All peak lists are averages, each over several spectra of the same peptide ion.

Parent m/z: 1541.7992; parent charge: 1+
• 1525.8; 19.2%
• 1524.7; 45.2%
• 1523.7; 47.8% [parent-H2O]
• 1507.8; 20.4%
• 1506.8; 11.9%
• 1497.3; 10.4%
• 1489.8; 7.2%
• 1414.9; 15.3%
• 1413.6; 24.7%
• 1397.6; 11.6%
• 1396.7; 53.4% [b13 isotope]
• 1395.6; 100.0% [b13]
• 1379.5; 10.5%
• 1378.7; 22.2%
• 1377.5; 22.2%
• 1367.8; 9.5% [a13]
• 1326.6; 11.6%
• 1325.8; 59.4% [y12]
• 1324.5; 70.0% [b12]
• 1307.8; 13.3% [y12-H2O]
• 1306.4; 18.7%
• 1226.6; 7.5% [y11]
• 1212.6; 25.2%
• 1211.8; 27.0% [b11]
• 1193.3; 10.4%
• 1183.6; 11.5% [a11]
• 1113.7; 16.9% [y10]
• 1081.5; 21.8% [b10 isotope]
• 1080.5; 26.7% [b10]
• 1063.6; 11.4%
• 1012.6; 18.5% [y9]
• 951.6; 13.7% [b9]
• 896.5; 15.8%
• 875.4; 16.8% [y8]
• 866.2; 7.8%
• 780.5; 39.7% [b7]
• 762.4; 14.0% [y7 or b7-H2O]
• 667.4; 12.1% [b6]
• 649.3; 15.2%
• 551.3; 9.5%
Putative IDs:
- SEVLTHIGNEMLAK 99%
Molecular formula: C66H112N18O22S
Monoisotopic mass: 1540.7919 Da
Intensity explained: 63%
Source protein: PTS system galactitol-specific EIIA component (gatA, P69828)
Location: 16-29
Stretches of unproven order: S1-E2, G8-N9

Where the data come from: The sample was sourced from Escherichia coli. The spectra were recorded with CID fragmentation. Fragment tolerance: 0.5 m/z.